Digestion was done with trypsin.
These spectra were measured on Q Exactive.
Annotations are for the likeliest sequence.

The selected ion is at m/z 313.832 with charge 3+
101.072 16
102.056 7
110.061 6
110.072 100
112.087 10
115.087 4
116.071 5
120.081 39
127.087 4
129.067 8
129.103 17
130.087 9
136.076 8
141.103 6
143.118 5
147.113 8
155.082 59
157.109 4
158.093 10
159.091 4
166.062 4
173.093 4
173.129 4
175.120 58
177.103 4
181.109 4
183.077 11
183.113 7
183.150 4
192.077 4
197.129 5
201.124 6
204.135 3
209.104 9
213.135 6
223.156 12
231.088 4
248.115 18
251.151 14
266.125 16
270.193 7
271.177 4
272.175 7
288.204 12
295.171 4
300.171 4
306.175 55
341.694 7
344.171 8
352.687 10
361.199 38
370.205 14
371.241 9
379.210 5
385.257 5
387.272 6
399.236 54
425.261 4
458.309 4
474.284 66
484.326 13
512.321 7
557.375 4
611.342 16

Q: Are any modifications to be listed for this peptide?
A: None.

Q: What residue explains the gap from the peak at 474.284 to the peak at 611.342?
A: A difference of 137.058 is observed; it matches histidine (H), residue mass 137.059.

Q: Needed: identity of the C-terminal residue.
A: That is arginine (R).

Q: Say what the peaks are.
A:
y1	175.120
y2	361.199
y3	474.284
y4	611.342
y4^2	306.175
y5^2	341.694
y6^2	370.205
y1-H2O	157.109
y1-NH3	158.093
y2-NH3	344.171
b2-H2O	183.077
a1	102.056
a2	173.093
int(AG-CO)	101.072
int(AG)	129.067
int(AH-CO)	181.109
int(AH)	209.104
int(HL-CO)	223.156
int(HL)	251.151
int(GAH)	266.125
int(LW-CO)	272.175
int(LW)	300.171
int(GAHL)	379.210
imm(H)	110.072
imm(R-NH3)	112.087
imm(W)	159.091

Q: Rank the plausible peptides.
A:
1) EAGAHLWR (confidence 99%)

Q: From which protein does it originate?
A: asparaginase (NCU03768, V5ILF4), residues 502 to 509.

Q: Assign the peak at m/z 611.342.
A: The peak at m/z 611.342 belongs to y4, i.e. the last 4 residues (HLWR), charge 1+.

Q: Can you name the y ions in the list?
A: y1, y2, y3, y4, y5 and y6.

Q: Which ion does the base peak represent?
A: Ion: imm(H). m/z: 110.072. Corresponds to the immonium ion of histidine.